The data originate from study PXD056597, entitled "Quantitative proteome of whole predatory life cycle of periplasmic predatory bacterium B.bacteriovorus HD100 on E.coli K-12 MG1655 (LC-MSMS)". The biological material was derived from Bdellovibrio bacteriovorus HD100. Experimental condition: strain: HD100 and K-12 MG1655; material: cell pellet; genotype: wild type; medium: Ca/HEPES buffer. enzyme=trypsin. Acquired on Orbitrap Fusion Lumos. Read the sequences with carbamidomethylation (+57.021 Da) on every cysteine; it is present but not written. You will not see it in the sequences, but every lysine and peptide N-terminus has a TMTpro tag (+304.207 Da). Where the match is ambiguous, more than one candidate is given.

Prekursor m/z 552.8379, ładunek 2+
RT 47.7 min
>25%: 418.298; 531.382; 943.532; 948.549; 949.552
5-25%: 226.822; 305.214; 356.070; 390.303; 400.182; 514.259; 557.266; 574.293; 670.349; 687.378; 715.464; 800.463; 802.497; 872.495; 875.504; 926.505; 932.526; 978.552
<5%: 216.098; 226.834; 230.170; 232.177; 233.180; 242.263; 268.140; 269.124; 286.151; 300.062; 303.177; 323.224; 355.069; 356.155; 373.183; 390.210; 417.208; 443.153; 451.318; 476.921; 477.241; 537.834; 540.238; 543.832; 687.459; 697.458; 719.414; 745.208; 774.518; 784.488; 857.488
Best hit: ILPSSQR - 0.99
Formula: C42[13C]7H86N12[15N]2O14
Monoisotopic mass: 1103.6623 Da
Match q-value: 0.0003
Protein: RNA polymerase sigma-54 factor (rpoN, Q6MPK9)
Location: 468-474
Precursor neutral mass: 1103.661 Da
Residues the ladder does not order: Q6-R7
Peak identities:
y2-NH3	286.151
y2	303.177
intact tag	305.214
y3-NH3	373.183
y3	390.210
a1	390.303
int(PSSQ)	400.182
b1	418.298
y4	477.241
b2	531.382
parent-H2O^2	543.832
y5-NH3	557.266
y5	574.293
y6-NH3	670.349
y6	687.378
b4-H2O	697.458
b4	715.464
b5-H2O	784.488
b5	802.497